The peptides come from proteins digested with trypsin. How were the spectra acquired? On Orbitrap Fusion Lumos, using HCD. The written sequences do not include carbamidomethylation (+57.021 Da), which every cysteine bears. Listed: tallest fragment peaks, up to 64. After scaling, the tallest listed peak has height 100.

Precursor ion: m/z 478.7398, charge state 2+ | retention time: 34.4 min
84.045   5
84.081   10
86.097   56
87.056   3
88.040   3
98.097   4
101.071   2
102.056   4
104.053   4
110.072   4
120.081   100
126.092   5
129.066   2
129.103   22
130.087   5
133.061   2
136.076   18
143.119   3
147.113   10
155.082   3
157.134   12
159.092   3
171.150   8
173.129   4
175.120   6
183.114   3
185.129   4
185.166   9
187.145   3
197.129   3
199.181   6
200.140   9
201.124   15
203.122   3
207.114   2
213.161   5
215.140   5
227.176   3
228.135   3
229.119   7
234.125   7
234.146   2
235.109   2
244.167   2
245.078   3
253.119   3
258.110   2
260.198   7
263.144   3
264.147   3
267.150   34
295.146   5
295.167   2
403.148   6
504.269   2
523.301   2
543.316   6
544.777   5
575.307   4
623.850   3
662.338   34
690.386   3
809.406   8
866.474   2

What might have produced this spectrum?
FFSADELK
Assignment confidence: 99%

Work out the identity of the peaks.
imm. E-H2O at 84.045, imm. K-NH3 at 84.081, imm. L/I at 86.097, imm. D at 88.040, imm. E at 102.056, imm. F at 120.081, y(1)-H2O at 129.103, y(1)-NH3 at 130.087, y(1) at 147.113, internal-FS-CO at 207.114, internal-FS at 235.109, internal-DE at 245.078, y(2) at 260.198, a(2) at 267.150, b(2) at 295.146, internal-SADE at 403.148, y(4) at 504.269, y(5) at 575.307, y(6) at 662.338, y(7) at 809.406

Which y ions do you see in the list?
y1, y2, y4, y5, y6 and y7.